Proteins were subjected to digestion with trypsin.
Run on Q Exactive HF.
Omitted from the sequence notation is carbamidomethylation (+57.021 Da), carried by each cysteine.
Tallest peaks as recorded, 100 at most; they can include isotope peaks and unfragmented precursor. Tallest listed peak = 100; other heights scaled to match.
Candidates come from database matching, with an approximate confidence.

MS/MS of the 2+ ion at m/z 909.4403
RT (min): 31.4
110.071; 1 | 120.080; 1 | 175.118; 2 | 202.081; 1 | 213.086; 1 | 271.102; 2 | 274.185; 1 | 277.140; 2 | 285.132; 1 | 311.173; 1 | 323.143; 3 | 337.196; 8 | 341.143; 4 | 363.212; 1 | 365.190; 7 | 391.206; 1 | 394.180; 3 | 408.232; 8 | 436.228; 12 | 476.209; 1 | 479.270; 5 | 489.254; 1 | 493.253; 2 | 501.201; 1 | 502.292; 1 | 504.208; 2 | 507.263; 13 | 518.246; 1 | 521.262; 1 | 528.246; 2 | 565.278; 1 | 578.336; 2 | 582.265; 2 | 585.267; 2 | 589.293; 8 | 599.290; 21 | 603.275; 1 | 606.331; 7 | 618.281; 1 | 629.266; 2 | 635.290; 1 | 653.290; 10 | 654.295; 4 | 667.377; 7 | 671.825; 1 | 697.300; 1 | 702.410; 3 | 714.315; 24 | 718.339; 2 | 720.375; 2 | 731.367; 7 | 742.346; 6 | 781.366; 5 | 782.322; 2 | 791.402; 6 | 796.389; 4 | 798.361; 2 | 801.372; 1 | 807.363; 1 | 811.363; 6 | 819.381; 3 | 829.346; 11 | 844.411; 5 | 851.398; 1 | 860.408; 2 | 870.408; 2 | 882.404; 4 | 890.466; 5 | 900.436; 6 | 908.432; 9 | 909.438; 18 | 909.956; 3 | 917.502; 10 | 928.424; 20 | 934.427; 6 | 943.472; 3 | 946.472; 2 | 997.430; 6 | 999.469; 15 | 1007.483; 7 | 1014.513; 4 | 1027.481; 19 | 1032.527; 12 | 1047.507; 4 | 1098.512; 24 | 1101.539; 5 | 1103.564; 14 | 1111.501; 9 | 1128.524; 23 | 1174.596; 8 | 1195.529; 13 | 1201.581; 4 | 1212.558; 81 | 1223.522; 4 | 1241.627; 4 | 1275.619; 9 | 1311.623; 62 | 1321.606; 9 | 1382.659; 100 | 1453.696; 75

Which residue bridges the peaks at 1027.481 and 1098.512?
That is a gap of 71.031, so it matches alanine (A) (residue mass 71.037).

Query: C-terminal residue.
That is arginine (R).

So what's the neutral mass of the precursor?
Take the m/z, subtract 1.00728, multiply what remains by 2, and you get 1816.866 Da.

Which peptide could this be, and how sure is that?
{"LGGHAAVNAVVDDFYNR": "secure"}

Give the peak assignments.
175.118	y1
599.290	y4
714.315	y5
829.346	y6
1027.481	y8
1098.512	y9
1212.558	y10
1311.623	y11
1382.659	y12
1453.696	y13
365.190	b4
436.228	b5
507.263	b6
606.331	b7
720.375	b8
582.265	y4-NH3
1195.529	y10-NH3
489.254	b6-H2O
1201.581	b13-H2O
337.196	a4
408.232	a5
479.270	a6
578.336	a7
900.436	precursor-H2O 2+
909.438	precursor 2+
323.143	internal GGHA
110.071	imm. H
120.080	imm. F

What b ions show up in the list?
b4, b5, b6, b7 and b8.